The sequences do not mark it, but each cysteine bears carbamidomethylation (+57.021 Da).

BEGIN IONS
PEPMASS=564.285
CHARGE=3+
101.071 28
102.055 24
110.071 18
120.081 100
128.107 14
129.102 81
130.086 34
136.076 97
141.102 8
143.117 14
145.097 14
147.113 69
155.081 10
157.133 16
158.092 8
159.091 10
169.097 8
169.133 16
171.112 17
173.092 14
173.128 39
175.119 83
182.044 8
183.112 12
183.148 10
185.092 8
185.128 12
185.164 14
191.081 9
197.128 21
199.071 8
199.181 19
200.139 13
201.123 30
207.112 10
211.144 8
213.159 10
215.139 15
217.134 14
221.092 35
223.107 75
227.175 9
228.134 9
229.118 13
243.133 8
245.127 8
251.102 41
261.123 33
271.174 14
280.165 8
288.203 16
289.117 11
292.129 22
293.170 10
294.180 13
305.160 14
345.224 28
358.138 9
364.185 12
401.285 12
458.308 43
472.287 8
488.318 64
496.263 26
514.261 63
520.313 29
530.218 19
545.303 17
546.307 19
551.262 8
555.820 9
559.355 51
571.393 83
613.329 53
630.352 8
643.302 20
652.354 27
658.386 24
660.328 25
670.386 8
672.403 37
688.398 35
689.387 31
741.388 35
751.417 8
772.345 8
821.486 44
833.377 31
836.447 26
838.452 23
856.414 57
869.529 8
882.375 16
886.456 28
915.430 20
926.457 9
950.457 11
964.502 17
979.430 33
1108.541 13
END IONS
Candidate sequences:
#1 IREDVQDM[Oxidation]EASLLR (99%)
Modifications: oxidation on M8 | Monoisotopic mass: 1689.8356 Da | Explained intensity: 24% | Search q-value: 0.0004 | Stretches of unproven order: I1-D4
What each peak is: 101.071 -> Imm-Q; 102.055 -> Imm-E; 158.092 -> y1-17; 175.119 -> y1; 271.174 -> y2-17; 288.203 -> y2; 401.285 -> y3; 488.318 -> y4; 514.261 -> b4; 559.355 -> y5; 613.329 -> b5; 670.386 -> y6-18; 688.398 -> y6; 741.388 -> b6; 856.414 -> b7; 886.456 -> y8-64; 950.457 -> y8

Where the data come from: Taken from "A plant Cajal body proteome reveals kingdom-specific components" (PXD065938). The sample material stems from Nicotiana benthamiana. Sample conditions: material: leaf nuclear fractions and isolated Cajal bodies; extract: fluorescence-activated sorted nuclei and particles, crosslink reversed; method: label-free, Orbitrap Exploris 480, top20 HCD; pooled peak list. The proteins were cleaved with trypsin. The peak lists were processed by MaxQuant, which moves fragments of known charge to their 1+ m/z.